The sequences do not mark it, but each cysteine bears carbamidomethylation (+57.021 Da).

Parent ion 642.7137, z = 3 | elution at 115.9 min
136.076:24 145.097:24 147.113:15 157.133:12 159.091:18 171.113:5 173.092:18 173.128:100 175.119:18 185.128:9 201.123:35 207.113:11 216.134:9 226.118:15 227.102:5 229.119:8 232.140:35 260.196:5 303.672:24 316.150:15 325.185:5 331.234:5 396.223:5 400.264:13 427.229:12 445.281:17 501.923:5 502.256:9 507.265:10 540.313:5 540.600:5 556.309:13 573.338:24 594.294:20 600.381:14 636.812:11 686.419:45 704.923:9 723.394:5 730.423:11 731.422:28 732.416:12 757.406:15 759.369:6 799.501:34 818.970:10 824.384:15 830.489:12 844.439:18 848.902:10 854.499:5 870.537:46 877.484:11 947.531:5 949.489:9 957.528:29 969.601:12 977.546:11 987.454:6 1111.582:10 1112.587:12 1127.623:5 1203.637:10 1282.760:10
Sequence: TVDLSKAELVALIQNAIK (confidence 99%)
Mods: none
Calculated monoisotopic mass: 1925.1197 Da
Matched intensity: 51%
Cleavages seen: 13 of 17
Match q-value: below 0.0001
Protein: Nitroreductase family protein (IGS65_006525, A0AAX1K0X5)
Location: 20-37
Order taken from the database: T1-V2, L4-K6, A7-E8
Labelled peaks: 147.113 is y1, 260.196 is y2, 331.234 is y3, 445.281 is y4, 573.338 is y5, 686.419 is y6, 799.501 is y7, 870.537 is y8, 969.601 is y9, 1282.760 is y12, 201.123 is b2, 316.150 is b3, 844.439 is b8, 957.528 is b9, 1127.623 is b11, 556.309 is y5-17, 854.499 is y16-18^2, 732.416 is b14-18^2, 173.128 is a2, 157.133 is internal-AL-28, 171.113 is internal-VA, 185.128 is internal-AL, 216.134 is internal-SK, 229.119 is internal-DL, 427.229 is internal-IQNA

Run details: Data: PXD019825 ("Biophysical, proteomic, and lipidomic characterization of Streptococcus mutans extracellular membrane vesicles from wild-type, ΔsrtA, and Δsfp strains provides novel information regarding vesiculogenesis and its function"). The analysed material came from Streptococcus mutans serotype C. Sample conditions: material: cytoplasmic membrane; medium: Terleckyj defined medium; genotype: wild type. Peptides were produced with trypsin as the protease. Instrument of acquisition: Q Exactive HF.